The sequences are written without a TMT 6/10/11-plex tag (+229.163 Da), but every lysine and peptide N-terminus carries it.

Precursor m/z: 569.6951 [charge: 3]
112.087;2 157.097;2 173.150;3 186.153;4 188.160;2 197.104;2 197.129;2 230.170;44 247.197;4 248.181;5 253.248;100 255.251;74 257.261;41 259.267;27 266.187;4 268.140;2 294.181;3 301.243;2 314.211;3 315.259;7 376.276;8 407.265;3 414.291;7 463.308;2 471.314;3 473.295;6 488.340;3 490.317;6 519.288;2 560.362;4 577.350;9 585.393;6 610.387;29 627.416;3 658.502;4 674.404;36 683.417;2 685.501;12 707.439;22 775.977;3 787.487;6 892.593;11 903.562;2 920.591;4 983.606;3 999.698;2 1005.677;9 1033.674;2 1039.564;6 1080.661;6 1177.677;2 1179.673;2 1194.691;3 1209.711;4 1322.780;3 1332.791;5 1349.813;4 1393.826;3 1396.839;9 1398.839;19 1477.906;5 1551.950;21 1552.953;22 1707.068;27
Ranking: {"LAGRPPVLPSNK": "99%"}
Modified residues: only the fixed ones
Calculated mass: 1706.0609 Da
Explained intensity: 38%
Protein match: Citrate synthase (KIW84_055064, A0A9D4WXP9)
Position in protein: 256-267
Taxon: Pisum sativum
Measured neutral mass: 1706.063 Da
Residues the ladder does not order: L1-A2, P6-V7
Identified fragments: 112.087 -> imm R-NH3 | 230.170 -> intact tag | 294.181 -> internal PPV | 314.211 -> b4++ | 315.259 -> a1 | 376.276 -> y1 | 407.265 -> internal PPVL | 414.291 -> b2 | 471.314 -> b3 | 473.295 -> y2-NH3 | 490.317 -> y2 | 577.350 -> y3 | 610.387 -> b4-NH3 | 627.416 -> b4 | 674.404 -> y4 | 707.439 -> b5-NH3 | 787.487 -> y5 | 892.593 -> a7 | 903.562 -> b7-NH3 | 920.591 -> b7 | 983.606 -> y7 | 1005.677 -> a8 | 1033.674 -> b8 | 1080.661 -> y8 | 1707.068 -> precursor

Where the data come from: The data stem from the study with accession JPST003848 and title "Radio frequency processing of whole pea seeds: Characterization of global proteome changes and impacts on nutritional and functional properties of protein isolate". This one is from Lathyrus oleraceus subsp. oleraceus. enzyme=trypsin. For these measurements the instrument was Q Exactive.